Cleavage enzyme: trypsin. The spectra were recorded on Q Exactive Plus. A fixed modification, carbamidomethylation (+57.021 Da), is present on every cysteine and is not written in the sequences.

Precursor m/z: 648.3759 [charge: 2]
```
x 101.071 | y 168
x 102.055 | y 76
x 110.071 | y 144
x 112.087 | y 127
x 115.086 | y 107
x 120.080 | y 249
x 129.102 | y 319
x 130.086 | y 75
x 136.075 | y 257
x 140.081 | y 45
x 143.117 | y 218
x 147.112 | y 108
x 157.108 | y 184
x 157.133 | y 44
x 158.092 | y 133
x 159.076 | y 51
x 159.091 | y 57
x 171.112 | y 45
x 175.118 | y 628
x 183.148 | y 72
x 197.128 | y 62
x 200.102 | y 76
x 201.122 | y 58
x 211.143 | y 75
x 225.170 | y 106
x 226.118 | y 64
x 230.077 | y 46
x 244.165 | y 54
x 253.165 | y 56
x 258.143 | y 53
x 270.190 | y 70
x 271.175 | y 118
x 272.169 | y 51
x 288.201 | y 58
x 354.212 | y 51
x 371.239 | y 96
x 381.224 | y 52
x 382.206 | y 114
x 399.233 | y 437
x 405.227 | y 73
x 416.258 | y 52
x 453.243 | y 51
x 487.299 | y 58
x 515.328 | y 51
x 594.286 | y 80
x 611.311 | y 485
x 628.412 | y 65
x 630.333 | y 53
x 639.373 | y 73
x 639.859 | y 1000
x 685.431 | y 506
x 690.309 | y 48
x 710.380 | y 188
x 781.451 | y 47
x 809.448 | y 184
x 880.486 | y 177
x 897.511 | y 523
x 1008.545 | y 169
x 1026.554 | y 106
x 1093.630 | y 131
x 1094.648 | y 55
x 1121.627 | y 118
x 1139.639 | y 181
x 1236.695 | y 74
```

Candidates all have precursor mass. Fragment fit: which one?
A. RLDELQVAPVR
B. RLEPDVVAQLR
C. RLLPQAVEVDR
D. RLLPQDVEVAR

RLEPDVVAQLR, choice B. The b and y ion matches total 7 for A, 17 for B, 5 for C and 5 for D.

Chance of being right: 99%
Peak identities: y1 175.118 | y2 288.201 | y3 416.258 | y4 487.299 | y6 685.431 | y8 897.511 | y9 1026.554 | y10 1139.639 | b2 270.190 | b3 399.233 | b5 611.311 | b6 710.380 | b7 809.448 | b7^2 405.227 | b8 880.486 | b9 1008.545 | b10 1121.627 | y1-18 157.108 | y1-17 158.092 | y2-17 271.175 | b2-17 253.165 | b3-18 381.224 | b3-17 382.206 | b5-17 594.286 | a3 371.239 | a7 781.451 | a10 1093.630 | prec-18^2 639.373 | prec-17^2 639.859 | int. VA-28 143.117 | int. VA 171.112 | int. AQ 200.102 | imm. Q 101.071 | imm. E 102.055 | imm. R-17 112.087